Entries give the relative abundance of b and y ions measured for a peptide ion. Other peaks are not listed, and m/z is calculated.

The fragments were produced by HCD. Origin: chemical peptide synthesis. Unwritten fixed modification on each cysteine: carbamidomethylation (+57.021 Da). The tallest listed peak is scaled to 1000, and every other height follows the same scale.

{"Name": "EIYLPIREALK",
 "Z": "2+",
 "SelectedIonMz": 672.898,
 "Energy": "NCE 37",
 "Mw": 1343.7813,
 "peak_list": [[147.113, 110, "y_1"], [243.134, 410, "b_2"], [260.197, 30, "y_2"], [331.234, 10, "y_3"], [406.197, 120, "b_3"], [413.761, 110, "y_7^2+"], [460.277, 10, "y_4"], [470.303, 30, "y_8^2+"], [551.835, 20, "y_9^2+"], [616.378, 30, "y_5"], [729.462, 30, "y_6"], [826.515, 1000, "y_7"], [939.599, 210, "y_8"], [1014.562, 20, "b_8"], [1085.599, 50, "b_9"], [1102.662, 300, "y_9"], [1198.683, 30, "b_10"]]}

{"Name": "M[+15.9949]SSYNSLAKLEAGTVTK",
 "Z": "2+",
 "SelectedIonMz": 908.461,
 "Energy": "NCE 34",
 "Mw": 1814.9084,
 "peak_list": [[147.113, 660, "y_1"], [235.075, 940, "b_2"], [248.160, 1000, "y_2"], [322.107, 270, "b_3"], [347.229, 180, "y_3"], [448.277, 120, "y_4"], [505.298, 330, "y_5"], [576.335, 560, "y_6"], [705.378, 420, "y_7"], [791.428, 130, "y_15^2+"], [818.462, 730, "y_8"], [834.944, 200, "y_16^2+"], [946.557, 540, "y_9"], [1017.594, 790, "y_10"], [1130.678, 330, "y_11"], [1217.710, 410, "y_12"], [1240.588, 130, "b_11"], [1331.753, 340, "y_13"], [1494.816, 180, "y_14"]]}

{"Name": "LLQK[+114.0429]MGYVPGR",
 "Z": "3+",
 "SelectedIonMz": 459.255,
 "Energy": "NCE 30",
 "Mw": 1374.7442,
 "peak_list": [[165.100, 110, "y_3^2+"], [175.119, 120, "y_1"], [214.634, 10, "y_4^2+"], [227.175, 100, "b_2"], [232.140, 50, "y_2"], [329.193, 1000, "y_3"], [355.234, 30, "b_3"], [428.262, 200, "y_4"], [575.295, 10, "y_9^2+"], [591.325, 100, "y_5"], [597.372, 20, "b_4"], [631.837, 10, "y_10^2+"], [648.346, 310, "y_6"], [728.412, 10, "b_5"], [779.387, 130, "y_7"], [785.434, 20, "b_6"], [948.497, 50, "b_7"], [1021.525, 20, "y_8"]]}

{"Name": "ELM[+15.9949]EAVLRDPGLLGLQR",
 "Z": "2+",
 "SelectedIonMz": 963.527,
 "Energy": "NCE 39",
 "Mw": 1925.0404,
 "peak_list": [[175.119, 220, "y_1"], [243.134, 70, "b_2"], [303.178, 30, "y_2"], [390.169, 20, "b_3"], [416.262, 20, "y_3"], [473.283, 50, "y_4"], [586.367, 40, "y_5"], [619.372, 20, "y_11^2+"], [668.907, 20, "y_12^2+"], [704.425, 70, "y_13^2+"], [756.473, 20, "y_7"], [768.946, 10, "y_14^2+"], [853.525, 1000, "y_8"], [968.552, 50, "y_9"], [1073.530, 20, "b_9"]]}

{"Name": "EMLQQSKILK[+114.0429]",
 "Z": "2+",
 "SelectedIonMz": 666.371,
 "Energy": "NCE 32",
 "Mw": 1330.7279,
 "peak_list": [[261.090, 720, "b_2"], [261.156, 1000, "y_1"], [374.174, 100, "b_3"], [374.240, 570, "y_2"], [479.788, 40, "y_7^2+"], [487.324, 120, "y_3"], [502.233, 70, "b_4"], [536.330, 40, "y_8^2+"], [615.419, 170, "y_4"], [630.292, 50, "b_5"], [702.451, 450, "y_5"], [717.324, 50, "b_6"], [830.509, 390, "y_6"]]}

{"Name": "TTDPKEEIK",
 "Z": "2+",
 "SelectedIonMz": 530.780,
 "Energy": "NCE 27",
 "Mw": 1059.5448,
 "peak_list": [[147.113, 490, "y_1"], [203.103, 333, "b_2"], [260.197, 255, "y_2"], [318.130, 373, "b_3"], [372.219, 745, "y_6^2+"], [389.239, 78, "y_3"], [415.182, 20, "b_4"], [429.732, 353, "y_7^2+"], [480.256, 274, "y_8^2+"], [518.282, 78, "y_4"], [646.377, 59, "y_5"], [672.320, 78, "b_6"], [743.430, 1000, "y_6"], [801.362, 294, "b_7"], [858.457, 490, "y_7"], [914.447, 274, "b_8"], [959.504, 39, "y_8"]]}

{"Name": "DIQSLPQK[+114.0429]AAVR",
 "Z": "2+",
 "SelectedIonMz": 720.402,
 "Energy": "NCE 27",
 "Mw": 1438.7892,
 "peak_list": [[175.119, 30, "y_1"], [229.118, 50, "b_2"], [274.187, 20, "y_2"], [345.224, 30, "y_3"], [357.177, 100, "b_3"], [416.262, 30, "y_4"], [442.259, 90, "y_7^2+"], [444.209, 130, "b_4"], [498.801, 30, "y_8^2+"], [542.317, 10, "y_9^2+"], [557.293, 30, "b_5"], [606.346, 60, "y_10^2+"], [658.399, 20, "y_5"], [786.458, 20, "y_6"], [883.511, 1000, "y_7"], [996.595, 80, "y_8"], [1083.627, 200, "y_9"], [1211.686, 40, "y_10"]]}

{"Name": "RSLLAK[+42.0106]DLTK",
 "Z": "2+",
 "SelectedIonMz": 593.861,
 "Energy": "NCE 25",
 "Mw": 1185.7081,
 "peak_list": [[147.113, 490, "y_1"], [248.160, 440, "y_2"], [356.229, 70, "b_6^2+"], [361.245, 570, "y_3"], [413.743, 90, "b_7^2+"], [470.309, 160, "b_4"], [476.271, 60, "y_4"], [520.809, 460, "b_9^2+"], [541.346, 70, "b_5"], [646.377, 60, "y_5"], [711.451, 180, "b_6"], [826.478, 1000, "b_7"], [939.562, 590, "b_8"], [1040.610, 680, "b_9"]]}

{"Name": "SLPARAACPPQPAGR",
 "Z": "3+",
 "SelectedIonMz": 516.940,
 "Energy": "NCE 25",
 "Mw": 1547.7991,
 "peak_list": [[200.619, 20, "y_4^2+"], [201.123, 90, "b_2"], [313.174, 10, "y_6^2+"], [361.701, 210, "y_7^2+"], [400.230, 190, "y_4"], [511.266, 20, "b_10^2+"], [528.289, 20, "y_5"], [625.342, 80, "y_6"], [626.322, 20, "y_12^2+"], [674.849, 1000, "y_13^2+"], [722.394, 60, "y_7"], [827.419, 70, "b_8"]]}

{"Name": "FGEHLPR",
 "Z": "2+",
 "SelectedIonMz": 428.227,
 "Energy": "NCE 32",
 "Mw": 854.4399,
 "peak_list": [[175.119, 240, "y_1"], [205.097, 270, "b_2"], [261.661, 1000, "y_4^2+"], [272.172, 910, "y_2"], [326.182, 90, "y_5^2+"], [334.140, 30, "b_3"], [354.693, 710, "y_6^2+"], [385.256, 700, "y_3"], [471.199, 130, "b_4"], [522.315, 660, "y_4"], [584.283, 70, "b_5"], [651.357, 190, "y_5"], [708.379, 530, "y_6"]]}